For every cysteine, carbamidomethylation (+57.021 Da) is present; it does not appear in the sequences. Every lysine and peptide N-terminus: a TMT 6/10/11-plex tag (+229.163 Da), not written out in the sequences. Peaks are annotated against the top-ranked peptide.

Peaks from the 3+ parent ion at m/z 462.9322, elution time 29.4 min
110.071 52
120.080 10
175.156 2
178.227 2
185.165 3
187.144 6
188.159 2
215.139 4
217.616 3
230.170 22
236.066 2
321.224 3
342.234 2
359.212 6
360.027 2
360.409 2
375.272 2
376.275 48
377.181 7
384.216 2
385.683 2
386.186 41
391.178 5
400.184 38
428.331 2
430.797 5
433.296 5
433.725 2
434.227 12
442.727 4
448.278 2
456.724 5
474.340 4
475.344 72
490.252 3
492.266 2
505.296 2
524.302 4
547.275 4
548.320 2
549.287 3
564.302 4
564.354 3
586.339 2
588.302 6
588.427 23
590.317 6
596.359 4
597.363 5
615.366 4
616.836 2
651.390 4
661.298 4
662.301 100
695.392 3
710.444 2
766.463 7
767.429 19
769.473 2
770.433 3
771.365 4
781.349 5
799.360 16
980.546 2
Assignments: 110.071 [immonium H], 230.170 [intact tag], 359.212 [b1], 376.275 [y1], 391.178 [b5-H2O²⁺], 400.184 [b5²⁺], 456.724 [b6²⁺], 475.344 [y2], 490.252 [b2], 547.275 [b3], 588.427 [y3], 662.301 [b4], 771.365 [a5], 781.349 [b5-H2O], 799.360 [b5]
Peptide matches: {"EMGDHLVK": "99%"}
Modified residues: only the fixed ones
Elemental formula: C55[13C]8H105N13[15N]2O17S
Calculated monoisotopic mass: 1385.7743 Da
Error: +0.4 ppm
Bond coverage: 7 of 7
Protein match: 4-hydroxyphenylpyruvate dioxygenase (HPD, A0ABI7Z1G3)
Residues: 81-88
Organism: Felis catus
Order taken from the database: none

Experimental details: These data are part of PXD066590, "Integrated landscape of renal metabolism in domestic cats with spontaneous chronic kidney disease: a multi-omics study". The biological material was derived from Felis catus. Sample conditions: material: kidney medulla. Enzymatic digestion was performed using trypsin. MS used: Orbitrap Fusion Lumos.